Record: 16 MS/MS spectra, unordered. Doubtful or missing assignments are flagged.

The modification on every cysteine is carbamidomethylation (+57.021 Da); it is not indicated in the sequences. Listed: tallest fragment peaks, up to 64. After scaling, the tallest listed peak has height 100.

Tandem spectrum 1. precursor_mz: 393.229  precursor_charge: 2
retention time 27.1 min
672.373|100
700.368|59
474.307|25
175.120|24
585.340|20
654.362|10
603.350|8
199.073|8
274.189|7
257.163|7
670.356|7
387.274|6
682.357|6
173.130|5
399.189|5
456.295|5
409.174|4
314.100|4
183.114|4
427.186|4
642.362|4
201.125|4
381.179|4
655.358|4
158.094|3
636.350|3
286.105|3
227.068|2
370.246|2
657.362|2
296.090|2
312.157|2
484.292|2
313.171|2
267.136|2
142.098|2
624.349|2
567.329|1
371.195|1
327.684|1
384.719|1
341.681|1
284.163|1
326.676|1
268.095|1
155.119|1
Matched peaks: y1 +R at 175.12; y2 +V at 274.19; y3 +L at 387.27; y4 +S at 474.31; y5 +E(-h2o) at 585.34; y6 +S at 672.37; b2 +IS at 201.13; b3 +E(-h2o) at 312.16; b4 +S at 399.19; y1-17 at 158.09; y2-17 at 257.16; y3-17 at 370.25; y4-18 at 456.30; y5-18 at 567.33; y6-18 at 654.36; y6-18^2 at 327.68; b2-18 at 183.11; b4-18 at 381.18; a2 at 173.13; a3 at 284.16; a4 at 371.20; prec-17^2 at 384.72; SE(-h2o) internal at 199.07; SE(-h2o)S-18 internal at 268.10; SE(-h2o)S internal at 286.11
Match: ISE(-h2o)SLVR
Estimated probability: 75%
Could also be: ISES(-h2o)LVR, probability 10%; IS(-h2o)ESLVR, probability 5%
Too few site-determining ions to place the modification firmly.

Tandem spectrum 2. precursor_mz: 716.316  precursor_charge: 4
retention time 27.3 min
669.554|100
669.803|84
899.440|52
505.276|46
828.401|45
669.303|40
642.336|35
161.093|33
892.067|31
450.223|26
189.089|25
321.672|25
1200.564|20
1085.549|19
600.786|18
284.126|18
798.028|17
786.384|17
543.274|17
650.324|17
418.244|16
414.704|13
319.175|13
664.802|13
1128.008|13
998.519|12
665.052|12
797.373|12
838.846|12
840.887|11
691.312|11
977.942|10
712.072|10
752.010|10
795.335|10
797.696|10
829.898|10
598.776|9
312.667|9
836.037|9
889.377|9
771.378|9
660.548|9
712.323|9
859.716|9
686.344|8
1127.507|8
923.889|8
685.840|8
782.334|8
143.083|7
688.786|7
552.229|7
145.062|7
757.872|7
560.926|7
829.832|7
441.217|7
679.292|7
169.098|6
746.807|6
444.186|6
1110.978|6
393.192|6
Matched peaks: y3 +SGR at 319.18; y4 +V at 418.24; y5 +S at 505.28; y6 +H at 642.34; y6^2 at 321.67; y7 +E at 771.38; y8 +G at 828.40; y8^2 at 414.70; y9 +A at 899.44; y9^2 at 450.22; y10 +V at 998.52; y11 +S at 1085.55; y11^2 at 543.27; y12 +D at 1200.56; y12^2 at 600.79; y13^2 +V at 650.32; y14^2 +A at 685.84; y16^2 +GS at 757.87; y17^2 +G at 786.38; y18^2 +S at 829.90; y25^2 at 1127.51; y25^3 at 752.01; y26^3 +H at 797.70; y27^3 +D at 836.04; y28^3 +A at 859.72; y29^3 +P at 892.07; y29^4 at 669.30; b2 +TS at 189.09; b17^2 at 746.81; b20^2 +AVD at 889.38; b25^2 at 1110.98; y6-18^2 at 312.67; y9-18^2 at 441.22; b21-18^2 at 923.89; a2 at 161.09; prec-17^4 at 712.07; GS internal at 145.06; PA internal at 169.10; PAD internal at 284.13; y29^4 M+1 at 669.55; y29^4 M+2 at 669.80; y14^2 M+1 at 686.34; prec-17^4 M+1 at 712.32; y26^3 M+1 at 798.03; y25^2 M+1 at 1128.01
Match: TSPADHGGSVGSESGGSAVDSVAGEHSVSGR + a sodium ion in place of a proton (+21.982 Da) (site open)
Estimated probability: 90%

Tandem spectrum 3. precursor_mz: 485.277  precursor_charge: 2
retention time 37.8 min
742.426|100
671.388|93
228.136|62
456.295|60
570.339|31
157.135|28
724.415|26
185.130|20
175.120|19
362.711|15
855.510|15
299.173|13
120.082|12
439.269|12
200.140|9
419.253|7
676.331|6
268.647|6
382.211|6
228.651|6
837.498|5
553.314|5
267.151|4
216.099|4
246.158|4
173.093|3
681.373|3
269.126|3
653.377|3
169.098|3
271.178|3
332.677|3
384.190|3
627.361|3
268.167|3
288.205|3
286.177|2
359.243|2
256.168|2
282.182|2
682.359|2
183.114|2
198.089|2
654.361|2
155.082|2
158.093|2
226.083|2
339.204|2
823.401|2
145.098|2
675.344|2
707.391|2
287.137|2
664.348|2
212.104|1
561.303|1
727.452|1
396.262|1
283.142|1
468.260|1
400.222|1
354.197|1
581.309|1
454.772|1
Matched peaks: y1 +R at 175.12; y2 +L at 288.21; y3 +A at 359.24; y4 +P at 456.30; y4^2 at 228.65; y5 +N at 570.34; y6 +T at 671.39; y7 +A at 742.43; y8 +L at 855.51; b2 +(carb)-AL at 228.14; b3 +A at 299.17; b4 +T at 400.22; b7 +NPA at 682.36; y1-17 at 158.09; y4-17 at 439.27; y5-17 at 553.31; y6-18 at 653.38; y6-17 at 654.36; y7-18 at 724.42; y7-18^2 at 362.71; y8-18 at 837.50; y8-18^2 at 419.25; b4-18 at 382.21; b7-18 at 664.35; a2 at 200.14; a3 at 271.18; AT-28 internal at 145.10; AT-18 internal at 155.08; LA-28 internal at 157.14; PA internal at 169.10; AT internal at 173.09; LA internal at 185.13; TN-18 internal at 198.09; NP internal at 212.10; TN internal at 216.10; LAT-18 internal at 268.17; ATN-18 internal at 269.13; PAL internal at 282.18; NPA internal at 283.14; LAT internal at 286.18; ATN internal at 287.14; ATNP internal at 384.19
Match: (carb)-ALATNPALR
Estimated probability: 85%
Could also be: anything else, probability 15%
Theoretical neutral mass: 968.5403 Da; Order taken from the database: none

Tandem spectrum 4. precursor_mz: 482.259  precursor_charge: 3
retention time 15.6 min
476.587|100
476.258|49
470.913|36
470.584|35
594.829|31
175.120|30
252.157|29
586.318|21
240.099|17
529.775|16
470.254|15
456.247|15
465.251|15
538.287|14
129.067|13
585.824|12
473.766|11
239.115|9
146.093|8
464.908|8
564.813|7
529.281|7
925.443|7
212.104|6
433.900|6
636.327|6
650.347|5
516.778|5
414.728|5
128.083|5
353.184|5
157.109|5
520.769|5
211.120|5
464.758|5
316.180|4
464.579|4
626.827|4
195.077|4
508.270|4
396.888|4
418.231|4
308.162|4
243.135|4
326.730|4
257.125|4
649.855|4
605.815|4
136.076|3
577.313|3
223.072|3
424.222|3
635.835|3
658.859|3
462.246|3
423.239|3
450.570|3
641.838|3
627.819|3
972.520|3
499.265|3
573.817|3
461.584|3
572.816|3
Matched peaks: y1 +R at 175.12; y4^2 +ATR at 252.16; y7^2 +ARN(deam) at 423.24; y8^2 +T at 473.77; y9^2 +E at 538.29; y10^2 +L at 594.83; y10^3 at 396.89; y11^2 +Q at 658.86; b2 +QQ at 257.13; b11^2 at 635.84; y1-18 at 157.11; y7-17^2 at 414.73; y8-18^2 at 464.76; y8-17^2 at 465.25; y9-18^2 at 529.28; y9-17^2 at 529.78; y10-18^2 at 585.82; y10-17^2 at 586.32; y11-18^2 at 649.86; y11-17^2 at 650.35; b2-18 at 239.12; b2-17 at 240.10; b3-17 at 353.18; b8-17 at 925.44; b11-18^2 at 626.83; prec-18^3 at 476.26; prec-17^3 at 476.59; LE internal at 243.14
Match: QQLETARN(deam)ATRR
Estimated probability: 98%
Theoretical neutral mass: 1443.7542 Da; Order taken from the database: A6-N8, A9-R11

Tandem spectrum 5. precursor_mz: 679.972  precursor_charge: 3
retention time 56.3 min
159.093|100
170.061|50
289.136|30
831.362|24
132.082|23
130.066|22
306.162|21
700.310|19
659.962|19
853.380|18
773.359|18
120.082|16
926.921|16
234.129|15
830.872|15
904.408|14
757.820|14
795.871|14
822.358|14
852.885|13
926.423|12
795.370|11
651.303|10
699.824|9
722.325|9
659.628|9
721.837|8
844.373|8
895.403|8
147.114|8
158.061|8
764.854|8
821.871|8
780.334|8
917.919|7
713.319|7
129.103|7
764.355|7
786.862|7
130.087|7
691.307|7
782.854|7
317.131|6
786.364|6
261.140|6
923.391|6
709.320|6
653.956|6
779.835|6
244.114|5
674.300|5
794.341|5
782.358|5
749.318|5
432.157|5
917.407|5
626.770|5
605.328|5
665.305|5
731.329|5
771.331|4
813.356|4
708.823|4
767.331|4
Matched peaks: y1 +K at 147.11; y12^2 at 721.84; y13^2 +F at 795.37; y14^2 +D at 852.89; y15^2 +F at 926.42; b13^2 at 853.38; y1-18 at 129.10; y1-17 at 130.09; y7-18 at 794.34; y8-18 at 923.39; y12-17^2 at 713.32; y13-18^2 at 786.36; y13-17^2 at 786.86; y15-18^2 at 917.41; y15-17^2 at 917.92; b6-18 at 822.36; b12-18^2 at 780.33; b13-18^2 at 844.37; a2 at 306.16; prec-17^3 at 674.30; Imm-F at 120.08; Imm-W at 159.09; y13^2 M+1 at 795.87; y15^2 M+1 at 926.92
Match: WFDFPFTREEALQADK with a calcium ion in place of two protons (+37.947 Da); the site is not settled
Estimated probability: 40%
Could also be: anything else, probability 60%

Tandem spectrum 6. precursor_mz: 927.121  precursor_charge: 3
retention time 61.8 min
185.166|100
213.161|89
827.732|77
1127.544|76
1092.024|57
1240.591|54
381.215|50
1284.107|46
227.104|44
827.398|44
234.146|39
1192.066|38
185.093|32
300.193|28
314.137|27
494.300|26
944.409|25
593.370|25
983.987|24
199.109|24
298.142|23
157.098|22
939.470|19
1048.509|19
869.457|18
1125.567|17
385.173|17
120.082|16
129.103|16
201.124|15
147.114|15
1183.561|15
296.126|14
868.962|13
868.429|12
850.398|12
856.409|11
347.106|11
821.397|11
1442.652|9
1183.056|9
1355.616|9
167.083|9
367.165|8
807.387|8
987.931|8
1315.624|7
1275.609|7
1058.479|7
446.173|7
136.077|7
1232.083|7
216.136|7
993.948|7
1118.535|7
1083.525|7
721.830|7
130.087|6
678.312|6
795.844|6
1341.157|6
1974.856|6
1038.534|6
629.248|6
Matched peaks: y1 +K at 147.11; y2 +S at 234.15; y3 +F at 381.22; y4 +L at 494.30; y5 +V at 593.37; y7 +CD at 868.43; y8 +A at 939.47; y9 +V at 1038.53; y10 +S at 1125.57; y11 +D at 1240.59; y15^2 at 868.96; y17^2 +DD at 983.99; y18^2 +E at 1048.51; y19^2 +S at 1092.02; y20^2 +A at 1127.54; y21^2 +E at 1192.07; y22^3 +P at 827.40; y23^2 +S at 1284.11; y23^3 at 856.41; b2 +VL at 213.16; b3 +S at 300.19; y1-18 at 129.10; y1-17 at 130.09; y2-18 at 216.14; y20-18^2 at 1118.54; y21-18^2 at 1183.06; y21-17^2 at 1183.56; y22-17^2 at 1232.08; a2 at 185.17; SP-28 internal at 157.10; SP-18 internal at 167.08; SP internal at 185.09; PE-28 internal at 199.11; LS internal at 201.12; PE internal at 227.10; SPE-18 internal at 296.13; PEA internal at 298.14; SPE internal at 314.14; ACD internal at 347.11; SPEA internal at 385.17; VACD internal at 446.17; PEASED internal at 629.25; Imm-F at 120.08; y22^3 M+1 at 827.73; y15^2 M+1 at 869.46
Match: VLSPEASEDDLNRLDSVACDVLFSK
Estimated probability: 99%
Theoretical neutral mass: 2778.3382 Da; Order taken from the database: V1-L2, L11-L14, C19-D20

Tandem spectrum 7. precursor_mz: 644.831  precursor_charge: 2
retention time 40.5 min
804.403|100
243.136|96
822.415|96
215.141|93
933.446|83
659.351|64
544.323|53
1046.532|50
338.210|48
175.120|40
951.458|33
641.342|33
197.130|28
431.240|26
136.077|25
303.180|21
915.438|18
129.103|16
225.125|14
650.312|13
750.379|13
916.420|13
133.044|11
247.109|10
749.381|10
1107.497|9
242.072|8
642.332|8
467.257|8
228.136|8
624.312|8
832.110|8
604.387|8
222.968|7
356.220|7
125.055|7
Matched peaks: y1 +R at 175.12; y2 +Q at 303.18; y3 +Q at 431.24; y4 +L at 544.32; y5 +D(-h2o) at 641.34; y6 +Y at 804.40; y7 +E at 933.45; y8 +L at 1046.53; b2 +EL at 243.14; b3 +L at 356.22; y5-17 at 624.31; y7-18 at 915.44; y7-17 at 916.42; b2-18 at 225.13; b3-18 at 338.21; b4-18 at 467.26; a2 at 215.14; Imm-Y at 136.08
Match: ELLEYD(-h2o)LQQR
Estimated probability: 45%
Could also be: ELLE(-h2o)YDLQQR, probability 45%
Too few site-determining ions to place the modification firmly.

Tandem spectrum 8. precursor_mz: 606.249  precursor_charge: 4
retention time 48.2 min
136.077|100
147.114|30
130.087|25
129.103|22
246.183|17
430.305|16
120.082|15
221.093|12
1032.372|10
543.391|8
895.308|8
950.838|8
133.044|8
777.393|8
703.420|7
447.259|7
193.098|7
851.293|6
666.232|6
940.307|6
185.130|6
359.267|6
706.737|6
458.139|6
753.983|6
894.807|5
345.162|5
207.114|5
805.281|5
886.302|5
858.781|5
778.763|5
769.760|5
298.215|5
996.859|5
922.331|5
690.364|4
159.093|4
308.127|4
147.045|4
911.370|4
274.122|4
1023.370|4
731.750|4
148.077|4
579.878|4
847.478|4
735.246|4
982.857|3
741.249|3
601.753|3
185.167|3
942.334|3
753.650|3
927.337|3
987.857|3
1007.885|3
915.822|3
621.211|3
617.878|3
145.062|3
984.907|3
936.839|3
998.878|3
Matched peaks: y1 +K at 147.11; y2 +V at 246.18; y3 +L at 359.27; y4 +A at 430.31; y5 +L at 543.39; y6 +C at 703.42; y8 +GS at 847.48; y20^3 at 753.65; b2 +YG at 221.09; b3 +S at 308.13; b11^2 at 666.23; b16^2 at 940.31; b17^2 +L at 996.86; b18^2 +A at 1032.37; y1-18 at 129.10; y1-17 at 130.09; b15-18^2 at 851.29; b17-18^2 at 987.86; b18-18^2 at 1023.37; a2 at 193.10; prec-18^4 at 601.75; GS internal at 145.06; LA internal at 185.13; CL internal at 274.12; LAL internal at 298.22; CLA internal at 345.16; Imm-F at 120.08; Imm-C(cam) at 133.04; Imm-Y at 136.08; y20^3 M+1 at 753.98
Match: YGSFFCDCGAKEDGSCLALVK and a calcium ion in place of two protons (+37.947 Da), position not fixed by the fragments
Estimated probability: 90%

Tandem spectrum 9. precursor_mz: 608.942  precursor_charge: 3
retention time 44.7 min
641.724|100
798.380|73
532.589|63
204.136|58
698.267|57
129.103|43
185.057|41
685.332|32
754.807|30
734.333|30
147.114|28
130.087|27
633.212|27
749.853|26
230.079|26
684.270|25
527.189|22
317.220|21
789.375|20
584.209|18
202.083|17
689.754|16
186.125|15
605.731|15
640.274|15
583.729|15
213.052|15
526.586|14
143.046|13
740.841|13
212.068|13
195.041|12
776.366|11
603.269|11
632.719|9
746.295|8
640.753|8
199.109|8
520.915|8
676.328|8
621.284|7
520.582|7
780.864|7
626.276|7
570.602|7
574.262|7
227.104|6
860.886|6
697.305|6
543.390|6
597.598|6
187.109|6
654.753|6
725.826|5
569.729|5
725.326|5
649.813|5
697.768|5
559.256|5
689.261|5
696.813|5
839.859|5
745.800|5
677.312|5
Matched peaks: y1 +K at 147.11; y2 +G at 204.14; y3 +I at 317.22; y5 +LI at 543.39; y11^2 at 649.81; y12^2 +A at 685.33; y13^2 +E at 749.85; y14^2 +P at 798.38; y14^3 at 532.59; y15^3 +N at 570.60; b2 +DN at 230.08; y1-18 at 129.10; y1-17 at 130.09; y2-18 at 186.13; y2-17 at 187.11; y12-18^2 at 676.33; y13-18^2 at 740.84; y14-18^2 at 789.38; b2-18 at 212.07; b2-17 at 213.05; a2 at 202.08; prec-17^3 at 603.27
Match: DNPEATQQMNDLIIGK and a calcium ion in place of two protons (+37.947 Da), position not fixed by the fragments
Estimated probability: 90%

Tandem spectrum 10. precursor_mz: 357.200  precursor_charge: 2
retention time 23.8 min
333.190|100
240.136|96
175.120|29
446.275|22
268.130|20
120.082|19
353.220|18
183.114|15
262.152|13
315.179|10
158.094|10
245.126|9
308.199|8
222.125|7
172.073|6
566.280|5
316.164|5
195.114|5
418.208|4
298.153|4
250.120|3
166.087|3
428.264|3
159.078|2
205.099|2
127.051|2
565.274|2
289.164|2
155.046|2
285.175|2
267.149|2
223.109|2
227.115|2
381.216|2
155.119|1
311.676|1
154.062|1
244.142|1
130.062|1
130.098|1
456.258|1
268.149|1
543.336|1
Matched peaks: y1 +R at 175.12; y2 +S at 262.15; y3 +A at 333.19; y4 +L at 446.28; b2 +GN(-nh3) at 155.05; b3 +I at 268.13; b4 +L at 381.22; y1-17 at 158.09; y2-18 at 244.14; y2-17 at 245.13; y3-18 at 315.18; y3-17 at 316.16; y4-18 at 428.26; b3-18 at 250.12; a2 at 127.05; a3 at 240.14; a4 at 353.22; AS internal at 159.08
Match: GN(-nh3)ILASR
Estimated probability: 45%
Could also be: anything else, probability 55%

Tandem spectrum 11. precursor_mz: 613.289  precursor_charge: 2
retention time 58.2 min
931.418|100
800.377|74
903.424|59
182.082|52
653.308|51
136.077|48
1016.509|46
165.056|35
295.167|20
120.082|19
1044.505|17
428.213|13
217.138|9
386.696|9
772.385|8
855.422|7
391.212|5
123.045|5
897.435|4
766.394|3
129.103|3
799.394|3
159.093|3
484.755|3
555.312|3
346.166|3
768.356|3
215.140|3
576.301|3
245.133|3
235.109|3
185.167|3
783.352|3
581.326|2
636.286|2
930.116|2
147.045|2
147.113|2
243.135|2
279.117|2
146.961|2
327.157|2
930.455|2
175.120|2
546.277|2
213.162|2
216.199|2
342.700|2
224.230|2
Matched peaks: y1 +Y at 182.08; y2 +L at 295.17; b2 +YA at 235.11; b3 +R at 391.21; b5 +FD at 653.31; b5^2 at 327.16; b6 +F at 800.38; b7 +M at 931.42; b8 +L at 1044.51; b5-17 at 636.29; b6-17 at 783.35; a6 at 772.39; a7 at 903.42; a8 at 1016.51; ML-28 internal at 217.14; ML internal at 245.13; FM internal at 279.12; Imm-F at 120.08; Imm-Y at 136.08
Match: YARFDFMLY
Estimated probability: 99%
Theoretical neutral mass: 1224.5638 Da; Order taken from the database: Y1-A2, F4-D5

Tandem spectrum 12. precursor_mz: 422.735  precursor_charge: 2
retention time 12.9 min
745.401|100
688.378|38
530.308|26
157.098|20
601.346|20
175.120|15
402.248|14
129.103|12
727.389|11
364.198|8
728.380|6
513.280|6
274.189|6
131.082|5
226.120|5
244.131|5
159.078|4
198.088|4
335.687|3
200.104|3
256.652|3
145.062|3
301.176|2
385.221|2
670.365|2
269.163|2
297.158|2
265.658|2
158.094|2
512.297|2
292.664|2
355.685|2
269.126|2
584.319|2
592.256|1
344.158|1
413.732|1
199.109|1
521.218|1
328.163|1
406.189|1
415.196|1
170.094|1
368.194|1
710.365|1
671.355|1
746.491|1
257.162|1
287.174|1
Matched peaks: y1 +R at 175.12; y2 +V at 274.19; y3 +Q at 402.25; y4 +Q at 530.31; y4^2 at 265.66; y5 +A at 601.35; y5^2 at 301.18; y6 +S at 688.38; y7 +G at 745.40; b2 +VG at 157.10; b3 +S at 244.13; y1-17 at 158.09; y2-17 at 257.16; y3-17 at 385.22; y4-18 at 512.30; y4-17 at 513.28; y5-17 at 584.32; y5-17^2 at 292.66; y6-17 at 671.36; y6-18^2 at 335.69; y7-18 at 727.39; y7-17 at 728.38; y7-18^2 at 364.20; b3-18 at 226.12; b4-18 at 297.16; a2 at 129.10; prec-18^2 at 413.73; SA-28 internal at 131.08; GS internal at 145.06; SA internal at 159.08; AQ internal at 200.10; AQQ internal at 328.16; GSAQ internal at 344.16; SAQQ internal at 415.20
Match: VGSAQQVR
Estimated probability: 99%
Theoretical neutral mass: 843.4563 Da; Order taken from the database: none

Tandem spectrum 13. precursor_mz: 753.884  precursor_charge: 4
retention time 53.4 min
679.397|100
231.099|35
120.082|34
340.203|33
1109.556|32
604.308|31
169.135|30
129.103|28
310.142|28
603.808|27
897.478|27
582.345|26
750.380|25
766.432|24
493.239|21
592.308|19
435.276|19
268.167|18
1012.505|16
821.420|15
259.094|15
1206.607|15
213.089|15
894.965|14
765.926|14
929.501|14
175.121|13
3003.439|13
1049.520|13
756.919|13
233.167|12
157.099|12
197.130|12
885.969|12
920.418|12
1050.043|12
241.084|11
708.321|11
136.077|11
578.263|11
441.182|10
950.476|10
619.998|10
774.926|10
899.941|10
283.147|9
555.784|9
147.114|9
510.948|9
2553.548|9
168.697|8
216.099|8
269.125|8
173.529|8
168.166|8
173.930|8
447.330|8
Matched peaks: y1 +R at 175.12; y3 +FL at 435.28; y4 +F at 582.35; y5 +P at 679.40; y5^2 at 340.20; y6 +S at 766.43; y7 +M at 897.48; y8 +D at 1012.51; y9 +P at 1109.56; y10 +P at 1206.61; y10^2 at 603.81; b2 +EE at 259.09; y16-18^2 at 899.94; b2-18 at 241.08; b17-18^2 at 894.97; a2 at 231.10; PV-28 internal at 169.14; PV internal at 197.13; PD internal at 213.09; SQ internal at 216.10; PVA internal at 268.17; PPD internal at 310.14; PPDM internal at 441.18; Imm-F at 120.08; y10^2 M+1 at 604.31
Match: EEPVATSQLLKPHTTSSPPDMSPFFLR
Estimated probability: 90%
Theoretical neutral mass: 3011.5063 Da; Order taken from the database: P3-S17, F25-L26

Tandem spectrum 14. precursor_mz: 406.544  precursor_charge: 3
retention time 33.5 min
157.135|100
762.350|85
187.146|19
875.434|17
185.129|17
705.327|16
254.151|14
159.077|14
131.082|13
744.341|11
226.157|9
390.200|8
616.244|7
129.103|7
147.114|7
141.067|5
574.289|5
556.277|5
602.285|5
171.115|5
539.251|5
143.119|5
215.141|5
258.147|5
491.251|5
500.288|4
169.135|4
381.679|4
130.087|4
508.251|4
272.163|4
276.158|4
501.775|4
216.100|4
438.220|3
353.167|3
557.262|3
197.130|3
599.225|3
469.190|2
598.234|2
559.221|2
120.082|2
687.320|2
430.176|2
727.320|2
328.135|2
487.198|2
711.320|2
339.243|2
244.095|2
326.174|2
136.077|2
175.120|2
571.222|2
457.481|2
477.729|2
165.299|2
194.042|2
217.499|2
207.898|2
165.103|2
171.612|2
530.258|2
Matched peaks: y1 +K at 147.11; y2 +E at 276.16; y3 +N at 390.20; y4 +T at 491.25; y5 +T(-h2o) at 574.29; y6 +M at 705.33; y6^2 at 353.17; y7 +G at 762.35; y7^2 at 381.68; y8 +L at 875.43; y8^2 at 438.22; b2 +AL at 185.13; y1-18 at 129.10; y1-17 at 130.09; y2-18 at 258.15; y5-18 at 556.28; y5-17 at 557.26; y6-18 at 687.32; y7-18 at 744.34; y10-18^2 at 508.25; a2 at 157.14; GT-28 internal at 131.08; GT-18 internal at 141.07; LG-28 internal at 143.12; GT internal at 159.08; LG internal at 171.12; TL-28 internal at 187.15; TL-18 internal at 197.13; TL internal at 215.14; TN internal at 216.10; NE internal at 244.10; LGT-18 internal at 254.15; LGT internal at 272.16; MT(-h2o)TN internal at 430.18
Match: ALGTLGMT(-h2o)TNEK
Estimated probability: 85%
Could also be: anything else, probability 15%
Theoretical neutral mass: 1216.6122 Da; Order taken from the database: A1-L2, G3-T4

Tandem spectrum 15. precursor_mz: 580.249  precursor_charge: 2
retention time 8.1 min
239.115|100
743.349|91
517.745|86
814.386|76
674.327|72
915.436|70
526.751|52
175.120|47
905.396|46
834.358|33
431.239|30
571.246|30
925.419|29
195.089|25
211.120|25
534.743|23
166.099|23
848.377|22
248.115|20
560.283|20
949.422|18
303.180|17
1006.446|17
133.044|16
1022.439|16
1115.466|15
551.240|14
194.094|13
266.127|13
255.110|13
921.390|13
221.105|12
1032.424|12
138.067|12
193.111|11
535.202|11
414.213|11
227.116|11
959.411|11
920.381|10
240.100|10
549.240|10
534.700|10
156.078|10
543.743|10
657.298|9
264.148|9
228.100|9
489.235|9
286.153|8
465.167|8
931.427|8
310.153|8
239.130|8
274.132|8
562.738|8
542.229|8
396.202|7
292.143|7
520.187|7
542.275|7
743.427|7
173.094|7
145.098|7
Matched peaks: y1 +R at 175.12; y2 +Q at 303.18; y3 +Q at 431.24; y4 +E at 560.28; y5 +N at 674.33; y6 +C at 834.36; y7 +A at 905.40; y8 +T at 1006.45; b2 +H(ox)T at 255.11; y2-17 at 286.15; y3-17 at 414.21; y4-18 at 542.28; y5-17 at 657.30; a2 at 227.12; prec-18^2 at 571.25; Imm-C(cam) at 133.04
Match: H(ox)TACNEQQR
Estimated probability: 35%
Could also be: anything else, probability 65%

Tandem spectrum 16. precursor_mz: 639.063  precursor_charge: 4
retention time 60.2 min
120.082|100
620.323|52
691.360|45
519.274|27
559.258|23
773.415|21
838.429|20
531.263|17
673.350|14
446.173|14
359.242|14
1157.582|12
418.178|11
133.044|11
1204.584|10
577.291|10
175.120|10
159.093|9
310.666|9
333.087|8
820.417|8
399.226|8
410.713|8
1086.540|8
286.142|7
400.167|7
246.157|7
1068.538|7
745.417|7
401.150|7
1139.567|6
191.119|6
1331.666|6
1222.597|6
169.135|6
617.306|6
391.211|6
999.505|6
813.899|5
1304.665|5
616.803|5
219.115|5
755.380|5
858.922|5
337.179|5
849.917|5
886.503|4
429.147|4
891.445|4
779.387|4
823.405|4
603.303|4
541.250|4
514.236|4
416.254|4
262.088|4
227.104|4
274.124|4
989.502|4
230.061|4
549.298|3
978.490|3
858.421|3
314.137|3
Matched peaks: y1 +R at 175.12; y2 +A at 246.16; y3 +L at 359.24; y4 +C at 519.27; y5 +T at 620.32; y5^2 at 310.67; y6 +A at 691.36; y7 +F at 838.43; y11 at 1222.60; b3 +CN(deam)G at 333.09; b4 +L at 446.17; b5 +L at 559.26; b7 +PV at 755.38; b11^2 at 616.80; b12 +V at 1331.67; b14^2 +PE at 779.39; b16^2 +SA at 858.42; y6-18 at 673.35; y6-18^2 at 337.18; y7-18 at 820.42; y7-18^2 at 410.71; y9-18 at 978.49; y11-18 at 1204.58; b4-17 at 429.15; b5-18 at 541.25; b15-18^2 at 813.90; a1 at 133.04; a4 at 418.18; a5 at 531.26; AF-28 internal at 191.12; AF internal at 219.12; PE internal at 227.10; TC internal at 262.09; CL internal at 274.12; N(deam)GL internal at 286.14; PES internal at 314.14; GPHV internal at 391.21; N(deam)GLL internal at 399.23; Imm-F at 120.08; Imm-W at 159.09; b11^2 M+1 at 617.31; b16^2 M+1 at 858.92
Match: CN(deam)GLLPVWGPHVPESAFATCLAR
Estimated probability: 98%
Theoretical neutral mass: 2552.2304 Da; Order taken from the database: C1-G3, P6-V7, W8-H11, P13-E14, S15-A16

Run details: enzyme=trypsin. Which instrument and fragmentation? Orbitrap Exploris 480 and HCD.